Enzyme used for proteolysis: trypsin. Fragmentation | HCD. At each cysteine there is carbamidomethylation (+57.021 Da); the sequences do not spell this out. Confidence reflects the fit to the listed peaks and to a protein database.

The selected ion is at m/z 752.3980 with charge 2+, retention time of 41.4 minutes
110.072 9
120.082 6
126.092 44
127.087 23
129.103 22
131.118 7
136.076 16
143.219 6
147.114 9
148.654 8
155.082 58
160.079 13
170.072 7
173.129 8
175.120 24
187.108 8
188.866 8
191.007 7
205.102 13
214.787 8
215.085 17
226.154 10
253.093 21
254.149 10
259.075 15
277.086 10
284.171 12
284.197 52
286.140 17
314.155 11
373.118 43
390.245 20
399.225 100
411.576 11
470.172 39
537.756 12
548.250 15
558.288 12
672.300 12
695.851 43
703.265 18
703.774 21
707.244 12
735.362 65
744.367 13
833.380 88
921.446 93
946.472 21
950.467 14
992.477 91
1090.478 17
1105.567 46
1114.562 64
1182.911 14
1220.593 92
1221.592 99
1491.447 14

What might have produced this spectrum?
{"[Acetyl]-IKDIAWTEDSKR": "strong, 95%"}

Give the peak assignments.
y_1 175.120, y_3 390.245, y_6 735.362, y_7 921.446, y_8 992.477, y_9 1105.567, y_10 1220.593, b_2 284.197, b_3 399.225, y_10 M+1 1221.592

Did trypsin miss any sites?
The enzyme failed to cut after K2 and K11, giving a count of 2.

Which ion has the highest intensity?
The ion observed at m/z 399.225 is b_3. It represents the first 3 residues (IKD), charge 1+.

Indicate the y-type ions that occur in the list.
y1, y3, y6, y7, y8, y9 and y10.

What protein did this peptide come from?
WD repeat-containing protein 1 (WDR1, O75083), residues 105 to 116.